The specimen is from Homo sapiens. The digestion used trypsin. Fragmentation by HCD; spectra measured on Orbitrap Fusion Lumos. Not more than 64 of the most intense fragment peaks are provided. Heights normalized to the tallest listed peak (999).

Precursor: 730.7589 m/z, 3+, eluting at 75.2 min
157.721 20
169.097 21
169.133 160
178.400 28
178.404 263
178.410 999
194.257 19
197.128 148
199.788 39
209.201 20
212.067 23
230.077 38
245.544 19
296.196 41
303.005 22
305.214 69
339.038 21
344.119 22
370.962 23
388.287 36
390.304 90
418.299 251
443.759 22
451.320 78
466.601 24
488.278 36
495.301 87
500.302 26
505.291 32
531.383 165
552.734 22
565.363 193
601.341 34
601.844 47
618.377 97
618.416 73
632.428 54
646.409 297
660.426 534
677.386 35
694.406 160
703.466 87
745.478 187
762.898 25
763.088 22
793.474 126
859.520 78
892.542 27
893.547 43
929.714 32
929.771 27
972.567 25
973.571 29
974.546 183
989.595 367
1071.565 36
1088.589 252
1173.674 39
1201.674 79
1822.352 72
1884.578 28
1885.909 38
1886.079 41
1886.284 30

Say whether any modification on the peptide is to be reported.
Modified: yes (a TMTpro tag on the N-terminus and a TMTpro tag on K14).

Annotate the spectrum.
{"y1 +K[TMTpro]": 451.32, "y2 +N": 565.36, "y3 +E": 694.41, "y4 +V": 793.47, "y5 +V": 892.54, "y6 +P": 989.60, "y6++": 495.30, "b1 +[TMTpro]-I": 418.30, "b2 +L": 531.38, "b3 +D": 646.41, "b4 +V": 745.48, "b5 +N": 859.52, "b6 +D": 974.55, "b7 +N": 1088.59, "b8 +I": 1201.67, "y6-NH3": 972.57, "b7-NH3": 1071.57, "a1": 390.30, "a3": 618.42, "a8": 1173.67, "int PV-CO": 169.13, "int PV": 197.13, "int ND": 230.08, "int PVV": 296.20, "int NDN": 344.12, "cleaved tag": 305.21, "y6-NH3 M+1": 973.57}

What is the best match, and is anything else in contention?
- [TMTpro]-ILDVNDNIPVVENK[TMTpro] [very strong]

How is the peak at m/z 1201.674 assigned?
The peak at m/z 1201.674 is b8: the first 8 residues (ILDVNDNI), charge 1+.

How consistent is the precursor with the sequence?
A theoretical m/z of 730.7590 puts the error at -0.2 ppm.

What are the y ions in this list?
y1, y2, y3, y4, y5 and y6.